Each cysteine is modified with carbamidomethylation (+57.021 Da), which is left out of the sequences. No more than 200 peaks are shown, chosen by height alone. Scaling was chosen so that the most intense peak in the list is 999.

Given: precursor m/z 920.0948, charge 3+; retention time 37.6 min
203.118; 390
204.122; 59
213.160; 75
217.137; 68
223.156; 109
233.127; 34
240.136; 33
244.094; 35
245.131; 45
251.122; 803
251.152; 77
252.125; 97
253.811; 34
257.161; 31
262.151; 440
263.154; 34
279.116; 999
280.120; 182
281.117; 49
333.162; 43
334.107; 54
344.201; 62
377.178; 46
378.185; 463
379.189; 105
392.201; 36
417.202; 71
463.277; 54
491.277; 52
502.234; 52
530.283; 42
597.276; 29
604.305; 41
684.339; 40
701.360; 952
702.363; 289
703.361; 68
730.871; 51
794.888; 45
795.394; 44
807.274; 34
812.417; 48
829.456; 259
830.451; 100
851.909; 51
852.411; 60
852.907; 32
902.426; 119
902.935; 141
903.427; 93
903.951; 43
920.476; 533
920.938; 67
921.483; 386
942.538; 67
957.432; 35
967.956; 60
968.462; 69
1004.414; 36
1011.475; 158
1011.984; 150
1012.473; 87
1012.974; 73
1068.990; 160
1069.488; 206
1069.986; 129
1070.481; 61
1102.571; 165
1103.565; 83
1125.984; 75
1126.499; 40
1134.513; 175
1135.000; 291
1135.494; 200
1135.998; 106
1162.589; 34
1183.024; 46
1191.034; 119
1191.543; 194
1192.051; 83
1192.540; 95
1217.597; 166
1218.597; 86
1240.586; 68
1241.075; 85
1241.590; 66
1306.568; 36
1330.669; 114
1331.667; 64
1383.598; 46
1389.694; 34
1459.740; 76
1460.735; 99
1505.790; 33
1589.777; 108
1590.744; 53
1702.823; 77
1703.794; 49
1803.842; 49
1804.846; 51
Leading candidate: FMVIMDSMTNEELDCIKPLNDSR
P(correct): 99%
Modifications: only the fixed ones
Chemical formula: C115H188N30O40S4
Calculated monoisotopic mass: 2757.2482 Da
Mass error: +5.2 ppm
Intensity explained: 69%
Bonds covered: 20 of 22
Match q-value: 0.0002
Fragment matches:
262.15 → y2
377.18 → y3
604.31 → y5
701.36 → y6
829.46 → y7
942.54 → y8
1102.57 → y9
1217.60 → y10
1330.67 → y11
1459.74 → y12
794.89 → y13++
1702.82 → y14
851.91 → y14++
1803.84 → y15
902.43 → y15++
967.96 → y16++
1011.48 → y17++
1068.99 → y18++
1191.03 → y20++
1240.59 → y21++
279.12 → b2
378.19 → b3
491.28 → b4
1134.51 → b19++
1191.54 → b20++
684.34 → y6-NH3
812.42 → y7-NH3
1125.98 → y19-NH3++
1183.02 → b20-NH3++
251.12 → a2
463.28 → a4
213.16 → int VI
217.14 → int IM-CO
244.09 → int NE
245.13 → int IM
334.11 → int MDS
344.20 → int MVI
502.23 → int LDCI
252.13 → a2 isotope
263.15 → y2 isotope
280.12 → b2 isotope
379.19 → b3 isotope
702.36 → y6 isotope
703.36 → y6 2nd isotope
795.39 → y13++ isotope
852.41 → y14++ isotope
852.91 → y14++ 2nd isotope
902.94 → y15++ isotope
968.46 → y16++ isotope
1011.98 → y17++ isotope
1069.49 → y18++ isotope
1069.99 → y18++ 2nd isotope
1070.48 → y18++ 3rd isotope
1103.57 → y9 isotope
1192.05 → b20++ isotope
1218.60 → y10 isotope
1331.67 → y11 isotope
1460.74 → y12 isotope
1804.85 → y15 isotope

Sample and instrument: The digestion used trypsin. Fragmentation type: HCD.